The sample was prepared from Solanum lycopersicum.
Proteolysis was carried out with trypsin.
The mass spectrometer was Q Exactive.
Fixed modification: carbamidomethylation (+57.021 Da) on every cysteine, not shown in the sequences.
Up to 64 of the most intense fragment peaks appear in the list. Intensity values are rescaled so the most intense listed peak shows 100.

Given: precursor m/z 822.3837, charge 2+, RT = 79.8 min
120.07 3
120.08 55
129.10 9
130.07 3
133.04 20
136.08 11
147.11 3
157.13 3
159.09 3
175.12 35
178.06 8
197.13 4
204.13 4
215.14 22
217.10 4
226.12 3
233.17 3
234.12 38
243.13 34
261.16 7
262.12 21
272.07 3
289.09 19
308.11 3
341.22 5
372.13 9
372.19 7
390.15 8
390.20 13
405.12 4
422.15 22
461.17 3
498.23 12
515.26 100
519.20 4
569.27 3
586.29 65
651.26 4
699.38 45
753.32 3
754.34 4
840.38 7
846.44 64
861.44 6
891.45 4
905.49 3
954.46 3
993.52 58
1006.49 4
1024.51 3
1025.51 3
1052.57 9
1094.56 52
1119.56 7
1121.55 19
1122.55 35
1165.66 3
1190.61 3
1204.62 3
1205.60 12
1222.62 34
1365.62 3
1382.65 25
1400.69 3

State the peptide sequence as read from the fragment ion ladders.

The uncharged mass of the precursor at m/z 822.3837 (2+) is 1642.753 Da.

y ladder, read from the C-terminal end, beginning with water plus a proton (19.018):
y1 175.12: +156.10 = R
y? 515.26: +340.14 = an unread stretch
y? 586.29: +71.03 = A
y? 699.38: +113.09 = L/I
y? 846.44: +147.06 = F
y? 993.52: +147.08 = F
y? 1094.56: +101.04 = T
y? 1222.62: +128.06 = Q
y? 1382.65: +160.03 = C(+57.02)
Difference between MH+ and the last y ion: 261.11 = a gap that could be F + N

Stepping through the b ions from the N-terminus, beginning from a proton (1.007):
b2 262.12: +261.11 = a gap that could be F + N
b3 422.15: +160.03 = C(+57.02)
b5 651.26: +229.11 = a gap that could be Q + T

That gives [261.11 Da]CQTFFLA[340.14 Da]R; these steps do not settle the rest. Mass does not tell L from I, so L stands for either.

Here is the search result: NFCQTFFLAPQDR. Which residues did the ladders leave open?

- NF: calculated 261.111, observed 261.11
- PQD: calculated 340.138, observed 340.14
Total: 1642.756 Da calculated, 1642.753 Da from the precursor.

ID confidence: confident
Peak identities:
- immonium F, 120.08
- immonium C(cam), 133.04
- y1, 175.12
- int. PQ, 226.12
- int. FL-CO, 233.17
- a2, 234.12
- int. FL, 261.16
- b2, 262.12
- int. CQ, 289.09
- int. FC, 308.11
- int. CQT-H2O, 372.13
- int. CQT, 390.15
- b3-NH3, 405.12
- b3, 422.15
- y4-NH3, 498.23
- y4, 515.26
- y5-NH3, 569.27
- y5, 586.29
- b5, 651.26
- y6, 699.38
- y7, 846.44
- y8, 993.52
- y9, 1094.56
- y10-H2O, 1204.62
- y10-NH3, 1205.60
- y10, 1222.62
- y11-NH3, 1365.62
- y11, 1382.65